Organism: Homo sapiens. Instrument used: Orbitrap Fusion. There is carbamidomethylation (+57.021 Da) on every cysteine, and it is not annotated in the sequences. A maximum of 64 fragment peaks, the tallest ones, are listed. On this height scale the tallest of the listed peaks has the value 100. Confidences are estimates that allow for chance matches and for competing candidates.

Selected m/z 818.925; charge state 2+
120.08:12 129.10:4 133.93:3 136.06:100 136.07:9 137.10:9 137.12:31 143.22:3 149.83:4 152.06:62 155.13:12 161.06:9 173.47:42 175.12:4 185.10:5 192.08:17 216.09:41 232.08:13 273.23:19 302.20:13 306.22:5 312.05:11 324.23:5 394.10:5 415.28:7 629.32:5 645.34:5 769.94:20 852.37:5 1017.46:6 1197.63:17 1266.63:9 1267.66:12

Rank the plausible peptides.
K(+8.01)K(+8.01)S(+79.97)PNELVDDLFK(+8.01)
Posterior probability: 0.99
Also possible: none found

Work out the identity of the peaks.
155.13: y1
302.20: y2
415.28: y3
645.34: y5
1197.63: y10
273.23: b2
137.12: y1-H2O
769.94: parent-H3PO4^2+
120.08: F immonium

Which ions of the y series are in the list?
y1, y2, y3, y5 and y10.

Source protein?
NSFL1 cofactor p47 (NSFL1C, Q9UNZ2), residues 112 to 124.

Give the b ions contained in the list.
b2.

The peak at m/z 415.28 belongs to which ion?
m/z 415.28 is identified as y3, representing the last 3 residues (LFK), charge 1+.